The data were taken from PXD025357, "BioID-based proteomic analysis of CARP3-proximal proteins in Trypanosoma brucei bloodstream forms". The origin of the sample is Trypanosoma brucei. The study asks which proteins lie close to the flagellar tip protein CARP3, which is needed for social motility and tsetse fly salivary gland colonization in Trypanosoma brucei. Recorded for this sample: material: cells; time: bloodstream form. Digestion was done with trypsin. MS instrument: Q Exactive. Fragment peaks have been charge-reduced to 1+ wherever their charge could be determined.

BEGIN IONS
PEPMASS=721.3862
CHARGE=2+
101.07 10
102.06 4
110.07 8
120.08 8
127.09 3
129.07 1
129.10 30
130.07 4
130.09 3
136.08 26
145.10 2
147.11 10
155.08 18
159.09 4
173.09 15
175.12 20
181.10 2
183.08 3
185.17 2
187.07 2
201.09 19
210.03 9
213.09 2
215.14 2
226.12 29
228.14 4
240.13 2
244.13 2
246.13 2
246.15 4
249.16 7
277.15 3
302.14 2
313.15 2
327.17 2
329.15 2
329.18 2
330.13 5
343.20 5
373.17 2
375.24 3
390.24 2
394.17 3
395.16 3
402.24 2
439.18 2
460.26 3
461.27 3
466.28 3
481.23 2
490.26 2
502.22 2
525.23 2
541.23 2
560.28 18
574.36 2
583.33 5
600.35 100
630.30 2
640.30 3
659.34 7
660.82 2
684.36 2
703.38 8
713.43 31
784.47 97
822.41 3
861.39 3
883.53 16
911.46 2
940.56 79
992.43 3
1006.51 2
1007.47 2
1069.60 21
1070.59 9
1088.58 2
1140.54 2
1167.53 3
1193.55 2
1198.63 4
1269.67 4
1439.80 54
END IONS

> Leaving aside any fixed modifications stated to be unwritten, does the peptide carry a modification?
No modification to report.

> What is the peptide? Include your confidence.
ATAEEGVALPQSIR
Posterior probability: 99%

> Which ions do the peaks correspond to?
175.12 y1; 375.24 y3; 600.35 y5; 713.43 y6; 784.47 y7; 883.53 y8; 940.56 y9; 1069.60 y10; 1198.63 y11; 1269.67 y12; 173.09 b2; 244.13 b3; 373.17 b4; 502.22 b5; 583.33 y5-NH3; 155.08 b2-H2O; 226.12 b3-H2O; 541.23 b6-H2O; 640.30 b7-H2O; 145.10 a2; 183.08 internal AE-H2O; 187.07 internal EG; 201.09 internal AE; 228.14 internal GVA; 302.14 internal TAE; 329.18 internal QSI; 330.13 internal AEE; 101.07 immonium Q; 102.06 immonium E

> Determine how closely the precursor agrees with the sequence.
Taking 721.3859 as the calculated m/z, the error equals +0.4 ppm.

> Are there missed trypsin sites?
No.

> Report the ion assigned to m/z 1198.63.
m/z 1198.63 represents y11, namely the last 11 residues (EEGVALPQSIR), charge 1+.